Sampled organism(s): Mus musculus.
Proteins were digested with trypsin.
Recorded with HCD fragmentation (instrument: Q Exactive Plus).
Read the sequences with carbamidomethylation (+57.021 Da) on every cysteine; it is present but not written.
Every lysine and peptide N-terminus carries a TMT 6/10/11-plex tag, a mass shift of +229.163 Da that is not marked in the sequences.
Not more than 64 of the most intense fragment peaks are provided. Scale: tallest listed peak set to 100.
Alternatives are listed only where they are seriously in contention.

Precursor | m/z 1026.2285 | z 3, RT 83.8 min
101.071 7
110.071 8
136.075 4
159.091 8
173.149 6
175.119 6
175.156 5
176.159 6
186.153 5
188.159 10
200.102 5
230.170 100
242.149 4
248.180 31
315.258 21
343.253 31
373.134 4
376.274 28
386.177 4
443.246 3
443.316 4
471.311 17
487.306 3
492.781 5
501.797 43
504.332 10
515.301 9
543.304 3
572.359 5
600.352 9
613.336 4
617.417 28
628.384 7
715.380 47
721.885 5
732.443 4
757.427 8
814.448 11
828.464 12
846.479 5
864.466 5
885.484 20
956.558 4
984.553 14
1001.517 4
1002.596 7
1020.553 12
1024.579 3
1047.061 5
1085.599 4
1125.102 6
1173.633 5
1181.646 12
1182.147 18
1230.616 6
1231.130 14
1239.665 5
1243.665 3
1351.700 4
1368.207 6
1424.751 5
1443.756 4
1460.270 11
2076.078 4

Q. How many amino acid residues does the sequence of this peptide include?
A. Residues: 23.

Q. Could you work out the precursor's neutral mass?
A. Applying (m/z − 1.00728) × 3 yields 3075.664 Da.

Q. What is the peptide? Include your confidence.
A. LQEDLGVTSAQALQYLDRNDLQK
Chance of being right: 99%

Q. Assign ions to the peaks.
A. 376.274 y1 | 504.332 y2 | 617.417 y3 | 732.443 y4 | 846.479 y5 | 501.797 y6^2+ | 1047.061 y16^2+ | 1125.102 y18^2+ | 1181.646 y19^2+ | 343.253 b1 | 471.311 b2 | 600.352 b3 | 715.380 b4 | 828.464 b5 | 885.484 b6 | 984.553 b7 | 1085.599 b8 | 1243.665 b10 | 487.306 y2-NH3 | 2076.078 y16-NH3 | 1424.751 b12-H2O | 315.258 a1 | 443.316 a2 | 572.359 a3 | 956.558 a7 | 1020.553 precursor-NH3^3+ | 200.102 int(AQ) | 242.149 int(LQ) | 373.134 int(QED) | 386.177 int(DRN) | 101.071 imm(Q) | 136.075 imm(Y) | 230.170 cleaved tag | 1182.147 y19^2+ 13C

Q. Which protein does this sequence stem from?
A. Interferon-induced very large GTPase 1 (Gvin1, Q80SU7), residues 39 to 61 (other genes whose proteins hold it: 1).

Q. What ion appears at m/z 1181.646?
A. What appears at m/z 1181.646 is y19^2+, namely the last 19 residues (LGVTSAQALQYLDRNDLQK), charge 2+.

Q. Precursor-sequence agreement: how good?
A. The calculated m/z is 1026.2275, so the error is +1.0 ppm.

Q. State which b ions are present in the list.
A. b1, b2, b3, b4, b5, b6, b7, b8 and b10.